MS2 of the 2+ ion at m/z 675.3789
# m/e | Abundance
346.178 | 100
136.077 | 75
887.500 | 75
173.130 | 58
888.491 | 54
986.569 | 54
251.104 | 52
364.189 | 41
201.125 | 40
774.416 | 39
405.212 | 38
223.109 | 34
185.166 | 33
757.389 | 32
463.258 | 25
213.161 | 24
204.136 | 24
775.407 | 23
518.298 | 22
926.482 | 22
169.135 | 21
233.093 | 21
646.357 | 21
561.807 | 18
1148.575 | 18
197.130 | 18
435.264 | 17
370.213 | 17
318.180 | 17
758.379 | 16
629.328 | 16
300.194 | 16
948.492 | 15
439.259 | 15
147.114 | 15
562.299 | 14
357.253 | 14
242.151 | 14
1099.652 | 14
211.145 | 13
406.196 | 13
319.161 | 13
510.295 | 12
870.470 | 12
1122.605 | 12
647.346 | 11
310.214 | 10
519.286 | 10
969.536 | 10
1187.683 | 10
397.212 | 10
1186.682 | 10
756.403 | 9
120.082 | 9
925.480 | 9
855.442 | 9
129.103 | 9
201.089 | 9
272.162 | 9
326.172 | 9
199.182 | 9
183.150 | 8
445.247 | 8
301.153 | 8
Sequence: YSIVIQQLSNGK, confident
Mods: none
Formula: C60H100N16O19
Precursor error: +6.1 ppm
Share of listed intensity explained: 70%
From protein: Dolichyl-diphosphooligosaccharide--protein glycosyltransferase 48 kDa subunit (DDOST, P39656)
Position in protein: 333-344
Neutral mass: 1348.743 Da
Matched peaks: 147.114 [y1+], 204.136 [y2+], 318.180 [y3+], 405.212 [y4+], 518.298 [y5+], 646.357 [y6+], 774.416 [y7+], 887.500 [y8+], 986.569 [y9+], 1099.652 [y10+], 1186.682 [y11+], 251.104 [b2+], 364.189 [b3+], 463.258 [b4+], 129.103 [y1-H2O+], 301.153 [y3-NH3+], 629.328 [y6-NH3+], 756.403 [y7-H2O+], 757.389 [y7-NH3+], 870.470 [y8-NH3+], 969.536 [y9-NH3+], 233.093 [b2-H2O+], 346.178 [b3-H2O+], 445.247 [b4-H2O+], 223.109 [a2+], 435.264 [a4+], 173.130 [int SI-CO], 185.166 [int IV-CO], 201.125 [int SI], 213.161 [int IV], 242.151 [int IQ], 300.194 [int SIV], 370.213 [int IQQ], 136.077 [imm(Y)], 1187.683 [y11+ isotope]

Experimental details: This sample is of Homo sapiens origin. Conditions of this sample: method: Q Exactive, LC-MS/MS. Fragmented using HCD.